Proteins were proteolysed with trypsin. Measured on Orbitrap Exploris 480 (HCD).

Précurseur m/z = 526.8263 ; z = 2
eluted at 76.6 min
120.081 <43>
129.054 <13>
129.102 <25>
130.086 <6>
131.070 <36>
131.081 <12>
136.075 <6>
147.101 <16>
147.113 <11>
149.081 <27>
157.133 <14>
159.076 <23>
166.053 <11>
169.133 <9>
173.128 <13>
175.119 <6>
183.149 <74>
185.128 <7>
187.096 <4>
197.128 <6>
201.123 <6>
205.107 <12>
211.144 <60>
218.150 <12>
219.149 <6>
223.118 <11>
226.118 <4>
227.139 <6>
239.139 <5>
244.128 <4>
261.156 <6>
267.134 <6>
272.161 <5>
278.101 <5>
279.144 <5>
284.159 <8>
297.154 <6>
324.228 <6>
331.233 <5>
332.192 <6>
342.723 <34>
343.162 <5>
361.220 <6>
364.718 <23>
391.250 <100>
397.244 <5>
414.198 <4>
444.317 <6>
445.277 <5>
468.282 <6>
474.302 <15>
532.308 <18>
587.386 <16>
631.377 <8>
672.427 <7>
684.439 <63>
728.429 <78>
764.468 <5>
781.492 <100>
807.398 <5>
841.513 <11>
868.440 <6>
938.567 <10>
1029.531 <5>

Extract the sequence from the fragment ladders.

Precursor m/z 526.8263 at 2+ works out to 1051.638 Da neutral mass.

y fragments, read from the C-terminus, starting with one water and one proton (19.018):
y1 175.119: +156.101 = R
y3 361.220: +186.101 = a mass that would fit S + V
y4 474.302: +113.082 = L/I
y5 587.386: +113.084 = L/I
y6 684.439: +97.053 = P
y7 781.492: +97.053 = P
Mass difference, last y ion to MH+: 271.15 = a gap of unknown composition

b series, reading in from the N-terminus, initial value a proton (1.007):
b2 159.076: +158.069 = a mass that would fit A + S, or G + T
b3 272.161: +113.085 = L/I

Result: {158.069}LPPLL{186.101}R, incomplete where a mass is shown. Each L may be isoleucine.

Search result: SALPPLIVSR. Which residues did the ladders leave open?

158.069: SA, 158.069 by calculation
186.101: VS, 186.100 by calculation
Its calculated mass is 1051.639 Da, and the precursor gives 1051.638.

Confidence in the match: secure
Matched peaks:
131.081: a2
159.076: b2
175.119: y1
272.161: b3
324.228: int(PLI)
342.723: y6 2+
361.220: y3
391.250: y7 2+
474.302: y4
587.386: y5
684.439: y6
764.468: y7-NH3
781.492: y7